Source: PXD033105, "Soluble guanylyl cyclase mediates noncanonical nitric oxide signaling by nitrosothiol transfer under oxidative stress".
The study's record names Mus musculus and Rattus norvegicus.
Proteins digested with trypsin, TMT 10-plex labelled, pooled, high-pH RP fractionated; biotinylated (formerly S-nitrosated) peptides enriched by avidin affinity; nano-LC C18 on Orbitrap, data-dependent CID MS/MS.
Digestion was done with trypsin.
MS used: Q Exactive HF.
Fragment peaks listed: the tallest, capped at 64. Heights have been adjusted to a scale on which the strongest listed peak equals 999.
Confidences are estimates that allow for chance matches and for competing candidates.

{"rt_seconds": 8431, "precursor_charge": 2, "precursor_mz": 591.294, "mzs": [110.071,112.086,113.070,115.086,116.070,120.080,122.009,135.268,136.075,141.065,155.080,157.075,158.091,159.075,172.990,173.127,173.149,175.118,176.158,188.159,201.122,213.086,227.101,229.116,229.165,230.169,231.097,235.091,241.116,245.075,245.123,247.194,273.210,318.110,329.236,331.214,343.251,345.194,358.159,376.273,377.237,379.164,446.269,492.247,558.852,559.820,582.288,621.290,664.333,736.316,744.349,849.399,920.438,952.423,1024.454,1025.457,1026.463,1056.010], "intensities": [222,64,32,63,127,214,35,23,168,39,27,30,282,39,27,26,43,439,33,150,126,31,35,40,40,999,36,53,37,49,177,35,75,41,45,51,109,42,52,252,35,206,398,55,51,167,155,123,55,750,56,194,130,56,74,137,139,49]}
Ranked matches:
1) [TMT6plex]-C[Methylthio]LEDLASR 99%
Share of listed intensity explained: 60%
Cleavages seen: 7 of 7
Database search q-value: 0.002
Observed mass: 1180.573 Da
Explained peaks: 175.118 = y1, 446.269 = y4, 379.164 = b1, 492.247 = b2, 621.290 = b3, 736.316 = b4, 849.399 = b5, 920.438 = b6, 158.091 = y1-NH3, 245.123 = y2-NH3, 582.288 = parent-H2O 2+, 141.065 = internal AS-H2O, 159.075 = internal AS, 201.122 = internal DL-CO, 229.116 = internal DL, 245.075 = internal ED, 358.159 = internal LED, 112.086 = imm R-NH3, 230.169 = intact tag